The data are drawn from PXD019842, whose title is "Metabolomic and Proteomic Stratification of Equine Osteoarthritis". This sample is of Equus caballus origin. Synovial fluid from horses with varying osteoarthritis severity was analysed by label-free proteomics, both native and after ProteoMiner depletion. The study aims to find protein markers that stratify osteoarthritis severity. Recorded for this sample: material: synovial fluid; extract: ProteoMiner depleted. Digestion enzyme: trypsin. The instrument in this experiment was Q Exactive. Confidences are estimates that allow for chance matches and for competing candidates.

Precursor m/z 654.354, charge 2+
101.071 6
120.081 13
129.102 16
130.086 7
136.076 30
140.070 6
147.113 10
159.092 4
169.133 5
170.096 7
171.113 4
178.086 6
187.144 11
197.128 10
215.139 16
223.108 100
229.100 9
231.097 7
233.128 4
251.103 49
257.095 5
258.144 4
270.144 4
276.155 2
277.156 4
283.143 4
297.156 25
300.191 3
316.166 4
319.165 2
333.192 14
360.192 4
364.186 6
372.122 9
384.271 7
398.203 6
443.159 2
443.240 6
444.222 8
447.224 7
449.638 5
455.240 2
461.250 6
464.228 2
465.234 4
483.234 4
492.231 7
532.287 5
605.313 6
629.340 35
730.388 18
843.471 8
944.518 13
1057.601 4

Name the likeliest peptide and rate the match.
SYLTLTPAQWK 0.99

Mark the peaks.
101.071: Q immonium | 129.102: y1-H2O+ | 130.086: y1-NH3+ | 136.076: Y immonium | 147.113: y1+ | 159.092: W immonium | 187.144: LT-CO internal | 197.128: LT-H2O internal | 215.139: LT internal | 223.108: a2+ | 251.103: b2+ | 270.144: TPA internal | 277.156: YL internal | 297.156: PAQ internal | 316.166: y2-NH3+ | 333.192: y2+ | 364.186: b3+ | 398.203: TPAQ internal | 443.240: y3-H2O+ | 444.222: y3-NH3+ | 447.224: b4-H2O+ | 461.250: y3+ | 465.234: b4+ | 483.234: PAQW internal | 532.287: y4+ | 629.340: y5+ | 730.388: y6+ | 843.471: y7+ | 944.518: y8+ | 1057.601: y9+

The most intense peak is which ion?
m/z 223.108 corresponds to a2+, i.e. the first 2 residues (SY), charge 1+, minus CO.

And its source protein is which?
Ig-like domain-containing protein (A0A3Q2HRG6), residues 76 to 86 (not unique: other genes encoding it, 1).

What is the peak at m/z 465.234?
Identity of m/z 465.234: b4+ - the first 4 residues (SYLT), charge 1+.